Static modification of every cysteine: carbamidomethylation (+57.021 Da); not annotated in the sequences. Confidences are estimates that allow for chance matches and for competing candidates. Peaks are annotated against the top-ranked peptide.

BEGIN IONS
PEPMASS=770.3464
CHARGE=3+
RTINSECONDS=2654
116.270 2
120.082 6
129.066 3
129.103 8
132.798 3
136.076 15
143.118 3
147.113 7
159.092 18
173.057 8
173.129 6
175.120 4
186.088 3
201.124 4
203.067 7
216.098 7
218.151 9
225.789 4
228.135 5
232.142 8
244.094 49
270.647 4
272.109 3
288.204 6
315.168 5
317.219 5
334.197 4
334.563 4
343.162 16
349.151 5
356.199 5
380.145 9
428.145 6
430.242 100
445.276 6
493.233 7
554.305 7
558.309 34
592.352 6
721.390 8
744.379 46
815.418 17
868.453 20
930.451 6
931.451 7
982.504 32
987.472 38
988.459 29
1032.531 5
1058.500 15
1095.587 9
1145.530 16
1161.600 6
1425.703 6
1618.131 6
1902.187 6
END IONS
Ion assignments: 175.120 y1; 232.142 y2; 430.242 y4; 558.309 y5; 744.379 y6; 815.418 y7; 930.451 y8; 987.472 y9; 1058.500 y10; 1145.530 y11; 173.057 b2; 244.094 b3; 343.162 b4; 270.647 y5-H2O²⁺; 216.098 a3; 315.168 a4; 129.066 internal-GA; 228.135 internal-VQ; 349.151 internal-NSF; 120.082 imm. F; 159.092 imm. W; 931.451 y8+i
Ranking:
1. DGAVQNSFSEQSAGDAWQPTGR via the M+1 peak	90%
Theoretical neutral mass: 2307.0152 Da | Intensity explained: 61% | Organism: Homo sapiens

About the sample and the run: Species sampled: Homo sapiens. The peptides come from proteins digested with trypsin. The spectra were recorded with HCD fragmentation.